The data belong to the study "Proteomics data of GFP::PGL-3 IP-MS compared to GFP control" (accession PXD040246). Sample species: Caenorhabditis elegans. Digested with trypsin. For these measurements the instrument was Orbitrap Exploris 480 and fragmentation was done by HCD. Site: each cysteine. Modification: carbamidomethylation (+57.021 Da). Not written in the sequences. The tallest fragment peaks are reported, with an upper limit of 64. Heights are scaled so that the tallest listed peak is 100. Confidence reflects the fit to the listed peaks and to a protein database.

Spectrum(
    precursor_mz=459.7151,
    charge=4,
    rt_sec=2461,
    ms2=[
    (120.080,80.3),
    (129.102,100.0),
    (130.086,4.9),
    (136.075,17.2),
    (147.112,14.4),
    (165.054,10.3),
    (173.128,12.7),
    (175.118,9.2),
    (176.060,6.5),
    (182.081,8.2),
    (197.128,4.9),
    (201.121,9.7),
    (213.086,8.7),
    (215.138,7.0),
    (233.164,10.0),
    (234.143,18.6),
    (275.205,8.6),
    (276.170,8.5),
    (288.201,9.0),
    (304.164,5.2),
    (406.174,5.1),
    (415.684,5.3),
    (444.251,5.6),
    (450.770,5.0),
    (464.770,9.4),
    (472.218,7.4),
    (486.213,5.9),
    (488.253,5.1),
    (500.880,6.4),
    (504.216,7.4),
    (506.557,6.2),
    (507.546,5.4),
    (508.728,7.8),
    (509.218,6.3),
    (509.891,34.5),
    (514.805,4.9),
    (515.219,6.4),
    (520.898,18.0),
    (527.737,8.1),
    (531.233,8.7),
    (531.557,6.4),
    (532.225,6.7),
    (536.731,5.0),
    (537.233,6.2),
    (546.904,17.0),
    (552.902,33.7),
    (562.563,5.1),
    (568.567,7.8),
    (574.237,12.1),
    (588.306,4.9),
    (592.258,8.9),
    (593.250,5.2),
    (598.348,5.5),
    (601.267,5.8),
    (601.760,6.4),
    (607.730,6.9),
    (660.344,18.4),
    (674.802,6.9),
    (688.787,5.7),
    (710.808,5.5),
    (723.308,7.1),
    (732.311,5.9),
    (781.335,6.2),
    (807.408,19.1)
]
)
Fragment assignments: 147.11 y1 | 234.14 y2 | 415.68 y7 2+ | 472.22 y8 2+ | 601.27 y10 2+ | 674.80 y11 2+ | 732.31 y12 2+ | 276.17 b2 | 488.25 b4 | 129.10 y1-H2O | 130.09 y1-NH3 | 444.25 y4-NH3 | 527.74 y9-H2O 2+ | 592.26 y10-H2O 2+ | 723.31 y12-H2O 2+ | 120.08 imm. F
Proposed peptide: FKPDFEEITTENISK + a calcium ion in place of two protons (+37.947 Da) (site open) 0.90
Precursor neutral mass: 1834.831 Da